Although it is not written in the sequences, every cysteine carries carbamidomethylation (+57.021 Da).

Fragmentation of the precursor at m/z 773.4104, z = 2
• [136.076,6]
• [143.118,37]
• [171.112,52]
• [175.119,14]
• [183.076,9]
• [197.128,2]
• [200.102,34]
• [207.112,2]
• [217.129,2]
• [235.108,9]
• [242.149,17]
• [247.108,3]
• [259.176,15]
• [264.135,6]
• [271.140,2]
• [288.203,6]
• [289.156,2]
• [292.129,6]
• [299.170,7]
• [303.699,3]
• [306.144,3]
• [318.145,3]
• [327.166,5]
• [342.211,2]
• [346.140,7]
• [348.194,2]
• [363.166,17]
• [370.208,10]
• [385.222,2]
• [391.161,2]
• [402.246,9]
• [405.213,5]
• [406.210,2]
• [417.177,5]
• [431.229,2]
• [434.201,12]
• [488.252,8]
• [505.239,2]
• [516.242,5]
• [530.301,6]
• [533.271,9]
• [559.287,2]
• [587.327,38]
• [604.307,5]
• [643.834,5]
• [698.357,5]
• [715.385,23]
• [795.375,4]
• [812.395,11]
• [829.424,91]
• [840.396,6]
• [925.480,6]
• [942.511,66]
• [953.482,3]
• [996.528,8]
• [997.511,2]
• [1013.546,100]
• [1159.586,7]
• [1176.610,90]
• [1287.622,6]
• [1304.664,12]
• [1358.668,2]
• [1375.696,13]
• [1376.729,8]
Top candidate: AVAQYAINQGQNLR
Est. probability: 99%
Next best: -
PTMs: none
Molecular formula: C66H108N22O21
Theoretical neutral mass: 1544.8059 Da
Error: +0.2 ppm
Share of listed intensity explained: 86%
Cleavages seen: 12 of 13
Precursor neutral mass: 1544.806 Da
Order not fixed by the main ion series: A1-V2
Peaks accounted for: 1013.546 = y9, 829.424 = y7, 1176.610 = y10, 942.511 = y8, 171.112 = b2, 587.327 = y5, 143.118 = a2, 200.102 = internal AQ, 715.385 = y6, 363.166 = internal AQY, 242.149 = b3, 175.119 = y1, 1375.696 = y12, 1304.664 = y11, 434.201 = internal AQYA, 812.395 = y7-NH3, 370.208 = b4, 402.246 = y3, 533.271 = b5, 235.108 = internal YA, 996.528 = y9-NH3, 299.170 = internal VAQ, 1159.586 = y10-NH3, 136.076 = imm Y, 925.480 = y8-NH3, 530.301 = y4, 288.203 = y2, 292.129 = internal QY, 264.135 = internal QY-CO, 698.357 = y6-NH3, 604.307 = b6, 516.242 = b5-NH3, 342.211 = a4, 1358.668 = y12-NH3, 385.222 = y3-NH3, 207.112 = internal YA-CO

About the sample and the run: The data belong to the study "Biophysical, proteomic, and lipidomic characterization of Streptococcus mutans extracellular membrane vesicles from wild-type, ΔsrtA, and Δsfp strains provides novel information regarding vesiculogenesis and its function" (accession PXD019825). Sample origin: Streptococcus mutans serotype C. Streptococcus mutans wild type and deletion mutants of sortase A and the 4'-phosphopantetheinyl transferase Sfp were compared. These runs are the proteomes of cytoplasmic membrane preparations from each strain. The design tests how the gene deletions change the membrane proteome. Sample conditions: material: cytoplasmic membrane; medium: Terleckyj defined medium; genotype: srtA deletion. Cleavage enzyme: trypsin. Data were collected on Q Exactive HF.